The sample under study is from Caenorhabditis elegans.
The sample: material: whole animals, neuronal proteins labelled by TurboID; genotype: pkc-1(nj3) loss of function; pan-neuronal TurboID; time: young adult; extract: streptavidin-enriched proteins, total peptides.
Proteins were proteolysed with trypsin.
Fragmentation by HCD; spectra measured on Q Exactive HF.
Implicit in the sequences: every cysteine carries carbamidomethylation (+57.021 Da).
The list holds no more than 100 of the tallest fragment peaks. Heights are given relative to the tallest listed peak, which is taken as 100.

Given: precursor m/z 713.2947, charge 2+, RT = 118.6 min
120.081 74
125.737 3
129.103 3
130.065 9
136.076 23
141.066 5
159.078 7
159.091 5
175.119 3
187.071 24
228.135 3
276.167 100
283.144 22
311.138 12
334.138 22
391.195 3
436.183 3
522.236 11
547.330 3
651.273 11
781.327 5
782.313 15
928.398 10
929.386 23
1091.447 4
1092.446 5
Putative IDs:
- GEFYFMEMN[Deamidated]TR, 99%
Mods: deamidation on N9
Calculated monoisotopic mass: 1424.5741 Da
Precursor mass error: +0.5 ppm
Bonds covered: 9 of 10
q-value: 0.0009
Protein's organism: Caenorhabditis elegans
Stretches of unproven order: G1-E2
Peak identities:
276.167,y2
120.081,imm. F
187.071,b2
136.076,imm. Y
929.386,y7
283.144,int FY-CO
334.138,b3
782.313,y6
311.138,int FY
651.273,y5
522.236,y4
159.078,a2
1092.446,y8
175.119,y1
391.195,y3